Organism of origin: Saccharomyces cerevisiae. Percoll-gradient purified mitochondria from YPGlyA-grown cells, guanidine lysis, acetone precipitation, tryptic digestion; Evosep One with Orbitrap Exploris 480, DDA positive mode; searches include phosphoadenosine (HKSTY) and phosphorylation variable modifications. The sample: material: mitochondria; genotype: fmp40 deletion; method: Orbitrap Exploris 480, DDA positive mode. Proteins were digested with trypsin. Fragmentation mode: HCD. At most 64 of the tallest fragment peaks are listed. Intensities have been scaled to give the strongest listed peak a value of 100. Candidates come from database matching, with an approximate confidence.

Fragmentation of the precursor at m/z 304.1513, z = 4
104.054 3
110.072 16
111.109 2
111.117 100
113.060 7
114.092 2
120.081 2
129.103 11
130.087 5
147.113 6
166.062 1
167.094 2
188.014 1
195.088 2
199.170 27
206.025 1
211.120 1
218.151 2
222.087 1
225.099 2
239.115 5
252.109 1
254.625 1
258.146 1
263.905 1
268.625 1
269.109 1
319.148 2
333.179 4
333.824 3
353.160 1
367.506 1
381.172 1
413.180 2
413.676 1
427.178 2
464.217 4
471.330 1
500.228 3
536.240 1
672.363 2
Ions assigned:
| m/z | ion |
|---|---|
| 147.113 | y1 |
| 333.179 | y3 |
| 167.094 | y3(2+) |
| 464.217 | y4 |
| 500.228 | y8(2+) |
| 333.824 | y8(3+) |
| 367.506 | y9(3+) |
| 129.103 | y1-18 |
| 130.087 | y1-17 |
| 258.146 | y2-18 |
| 353.160 | int(THN) |
| 536.240 | int(HNFH) |
| 104.054 | immonium M |
| 110.072 | immonium H |
| 120.081 | immonium F |
Top hit: ITHNFHMGEK (prob. 99%)
Monoisotopic mass: 1212.5710 Da | Precursor error: +4.2 ppm | Share of listed intensity explained: 27% | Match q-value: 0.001 | Taxon: Saccharomyces cerevisiae | Measured neutral mass: 1212.576 Da | Residues the ladder does not order: H3-H6, G8-E9